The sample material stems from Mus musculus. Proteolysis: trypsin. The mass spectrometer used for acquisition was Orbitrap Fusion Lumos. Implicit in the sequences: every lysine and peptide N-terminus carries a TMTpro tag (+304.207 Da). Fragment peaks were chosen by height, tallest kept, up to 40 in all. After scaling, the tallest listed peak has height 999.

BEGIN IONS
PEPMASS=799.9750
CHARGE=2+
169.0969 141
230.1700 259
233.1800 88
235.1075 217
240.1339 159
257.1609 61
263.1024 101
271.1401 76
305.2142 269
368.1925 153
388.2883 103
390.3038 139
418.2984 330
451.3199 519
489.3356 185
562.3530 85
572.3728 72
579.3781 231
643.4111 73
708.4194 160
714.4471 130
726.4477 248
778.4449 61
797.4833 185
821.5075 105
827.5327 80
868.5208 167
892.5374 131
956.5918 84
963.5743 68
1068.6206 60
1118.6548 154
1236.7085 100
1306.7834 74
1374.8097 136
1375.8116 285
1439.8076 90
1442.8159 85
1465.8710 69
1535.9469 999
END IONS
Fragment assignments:
y1 +K	451.3199
y3 +QE	708.4194
y4 +L	821.5075
y5 +A	892.5374
y6 +A	963.5743
b1 +L	418.2984
b2 +A	489.3356
b5 +M[Oxidation]AA	778.4449
y2-H2O	562.3530
b3-CH4SO	572.3728
b4-CH4SO	643.4111
b5-CH4SO	714.4471
b6-CH4SO	827.5327
a1	390.3038
intact tag	305.2142
Possible sequences:
1. LAM[Oxidation]AALQEK, 0.95
PTMs: oxidation on M3
Calculated monoisotopic mass: 1597.9359 Da
Share of listed intensity explained: 36%
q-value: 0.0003
Residues whose order the peaks leave open: Q7-E8